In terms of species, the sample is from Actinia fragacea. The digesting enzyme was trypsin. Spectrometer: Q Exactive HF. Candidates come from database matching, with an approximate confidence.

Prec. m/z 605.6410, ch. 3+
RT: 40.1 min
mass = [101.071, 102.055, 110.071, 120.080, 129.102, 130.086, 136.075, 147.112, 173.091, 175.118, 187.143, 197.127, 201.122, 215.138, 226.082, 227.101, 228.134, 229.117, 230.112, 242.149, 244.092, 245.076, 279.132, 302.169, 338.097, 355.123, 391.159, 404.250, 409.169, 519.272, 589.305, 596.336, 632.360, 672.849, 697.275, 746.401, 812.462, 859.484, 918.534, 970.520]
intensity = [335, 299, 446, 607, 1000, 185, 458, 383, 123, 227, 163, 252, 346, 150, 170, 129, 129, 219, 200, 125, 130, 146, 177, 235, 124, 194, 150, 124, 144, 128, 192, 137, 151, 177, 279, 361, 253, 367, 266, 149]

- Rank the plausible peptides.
    QNEVEDLQLNLDKEK (prob. 0.99)

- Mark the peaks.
  147.112 y1+; 404.250 y3+; 519.272 y4+; 632.360 y5+; 746.401 y6+; 859.484 y7+; 672.849 y11++; 129.102 y1-H2O+; 130.086 y1-NH3+; 970.520 y8-NH3+; 226.082 b2-NH3+; 355.123 b3-NH3+; 697.275 b6-H2O+; 101.071 a1+; 102.055 imm E

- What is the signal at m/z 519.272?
  m/z 519.272: y4+, the last 4 residues (DKEK), charge 1+.